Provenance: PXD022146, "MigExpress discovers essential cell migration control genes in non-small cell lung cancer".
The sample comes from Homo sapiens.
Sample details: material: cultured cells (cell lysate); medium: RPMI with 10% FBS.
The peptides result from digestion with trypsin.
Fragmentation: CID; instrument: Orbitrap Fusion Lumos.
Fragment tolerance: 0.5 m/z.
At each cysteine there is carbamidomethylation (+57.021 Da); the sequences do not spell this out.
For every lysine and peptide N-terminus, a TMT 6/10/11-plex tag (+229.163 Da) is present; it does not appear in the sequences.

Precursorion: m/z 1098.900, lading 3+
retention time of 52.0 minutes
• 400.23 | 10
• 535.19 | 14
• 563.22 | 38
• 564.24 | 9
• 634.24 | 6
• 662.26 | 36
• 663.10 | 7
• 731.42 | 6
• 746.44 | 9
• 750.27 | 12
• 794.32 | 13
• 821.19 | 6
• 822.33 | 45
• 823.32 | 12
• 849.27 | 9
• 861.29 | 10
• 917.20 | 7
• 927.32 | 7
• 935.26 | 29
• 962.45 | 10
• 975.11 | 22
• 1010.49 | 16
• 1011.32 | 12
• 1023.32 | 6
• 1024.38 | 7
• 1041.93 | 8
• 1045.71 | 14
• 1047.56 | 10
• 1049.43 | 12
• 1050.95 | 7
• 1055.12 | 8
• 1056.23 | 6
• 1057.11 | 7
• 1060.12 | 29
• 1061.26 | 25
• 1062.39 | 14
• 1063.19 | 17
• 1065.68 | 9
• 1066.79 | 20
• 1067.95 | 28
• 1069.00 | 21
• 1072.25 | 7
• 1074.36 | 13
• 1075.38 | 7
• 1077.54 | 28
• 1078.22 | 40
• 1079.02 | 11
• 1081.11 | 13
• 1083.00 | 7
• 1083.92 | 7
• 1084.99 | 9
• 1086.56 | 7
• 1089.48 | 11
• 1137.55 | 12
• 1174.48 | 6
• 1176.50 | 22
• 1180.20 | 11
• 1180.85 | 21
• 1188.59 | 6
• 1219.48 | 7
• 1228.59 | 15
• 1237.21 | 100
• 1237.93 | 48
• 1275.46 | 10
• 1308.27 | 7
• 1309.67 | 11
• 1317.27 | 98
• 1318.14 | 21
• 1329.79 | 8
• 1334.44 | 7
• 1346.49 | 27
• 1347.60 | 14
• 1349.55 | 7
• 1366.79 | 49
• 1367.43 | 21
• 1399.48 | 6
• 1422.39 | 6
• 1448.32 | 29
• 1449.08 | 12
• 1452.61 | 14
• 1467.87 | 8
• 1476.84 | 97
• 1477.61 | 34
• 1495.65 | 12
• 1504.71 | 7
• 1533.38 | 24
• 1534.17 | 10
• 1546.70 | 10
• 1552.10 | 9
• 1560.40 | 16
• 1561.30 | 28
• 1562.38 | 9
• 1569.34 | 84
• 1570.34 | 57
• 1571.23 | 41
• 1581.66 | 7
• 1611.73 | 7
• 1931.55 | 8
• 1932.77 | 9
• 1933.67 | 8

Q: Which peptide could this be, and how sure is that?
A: LGYVCPQEVAPMLQQFIRPW(+15.99)CTSLR
ID confidence: fairly confident, 90%
Lower-ranked matches: LGYVCPQEVAPM(+15.99)LQQFIRPWCTSLR (doubtful, 5%)
The site of the modification is ambiguous.

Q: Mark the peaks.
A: 935.26 (y7); 861.29 (y13^2); 975.11 (y15^2); 1010.49 (y16^2); 1060.12 (y17^2); 750.27 (y18^3); 1188.59 (y19^2); 1237.21 (y20^2); 1317.27 (y21^2); 1366.79 (y22^2); 1448.32 (y23^2); 1476.84 (y24^2); 400.23 (b2); 563.22 (b3); 662.26 (b4); 822.33 (b5); 1047.56 (b7); 1176.50 (b8); 1275.46 (b9); 1346.49 (b10); 1180.85 (b18^2); 1504.71 (b23^2); 821.19 (y6-NH3); 1074.36 (y8-NH3); 1050.95 (y17-H2O^2); 535.19 (a3); 634.24 (a4); 794.32 (a5); 1495.65 (b23-NH3^2 or b23-H2O^2); 564.24 (b3 13C); 663.10 (b4 13C); 823.32 (b5 13C); 1075.38 (y8-NH3 13C); 1347.60 (b10 13C)

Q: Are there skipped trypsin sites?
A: No missed cleavages.

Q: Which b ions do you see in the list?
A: b2, b3, b4, b5, b7, b8, b9, b10, b18 and b23.

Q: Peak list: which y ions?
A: y7, y13, y15, y16, y17, y18, y19, y20, y21, y22, y23 and y24.